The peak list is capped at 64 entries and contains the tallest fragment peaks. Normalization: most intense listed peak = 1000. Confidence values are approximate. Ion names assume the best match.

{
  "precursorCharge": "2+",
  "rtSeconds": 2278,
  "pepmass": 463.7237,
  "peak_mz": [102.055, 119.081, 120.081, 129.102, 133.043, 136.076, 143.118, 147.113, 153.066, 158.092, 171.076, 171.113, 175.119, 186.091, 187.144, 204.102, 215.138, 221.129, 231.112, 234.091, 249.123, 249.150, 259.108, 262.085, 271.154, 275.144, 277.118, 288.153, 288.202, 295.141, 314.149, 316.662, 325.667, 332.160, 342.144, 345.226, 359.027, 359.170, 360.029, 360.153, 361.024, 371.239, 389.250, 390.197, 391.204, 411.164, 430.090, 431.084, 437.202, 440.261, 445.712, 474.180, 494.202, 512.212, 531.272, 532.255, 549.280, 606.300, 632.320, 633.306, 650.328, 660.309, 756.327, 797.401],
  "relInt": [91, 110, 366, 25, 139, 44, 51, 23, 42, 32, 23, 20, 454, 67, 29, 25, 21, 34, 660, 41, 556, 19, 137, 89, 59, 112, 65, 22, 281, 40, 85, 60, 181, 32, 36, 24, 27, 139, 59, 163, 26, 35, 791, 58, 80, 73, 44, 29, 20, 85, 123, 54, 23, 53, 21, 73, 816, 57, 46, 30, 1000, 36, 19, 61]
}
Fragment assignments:
175.119: y1
288.202: y2
389.250: y3
549.280: y4
275.144: y4²⁺
650.328: y5
325.667: y5²⁺
797.401: y6
277.118: b2
158.092: y1-NH3
371.239: y3-H2O
531.272: y4-H2O
532.255: y4-NH3
632.320: y5-H2O
633.306: y5-NH3
316.662: y5-H2O²⁺
390.197: y6-H2O²⁺
259.108: b2-H2O
360.153: b3-H2O
102.055: a1
249.123: a2
187.144: TL-CO internal
215.138: TL internal
234.091: TC[Carbamidomethyl]-CO internal
262.085: TC[Carbamidomethyl] internal
120.081: imm. F
133.043: imm. C(cam)
Potential peptides:
1. EFTC[Carbamidomethyl]TLR (99%)
Elemental formula: C39H63N11O13S | Precursor mass error: +0.1 ppm | Share of listed intensity explained: 71% | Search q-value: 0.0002 | Protein match: aconitate hydratase (AXG93_1409s1050, A0A176WHX0) | Protein's organism: Marchantia polymorpha | Neutral mass: 925.433 Da

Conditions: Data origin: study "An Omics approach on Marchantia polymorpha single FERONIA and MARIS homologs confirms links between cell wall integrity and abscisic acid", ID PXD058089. Taxon: Marchantia polymorpha. Sample details: run type: fraction series; material: thallus with rhizoids; pooled conditions: Tak-1, Tak-2, Mpfer-1, Mpmri-1; extract: strong cation exchange fractionation; fraction: SCX fraction 7. Proteolytic enzyme: trypsin. Spectra were recorded on Q Exactive Plus using HCD fragmentation.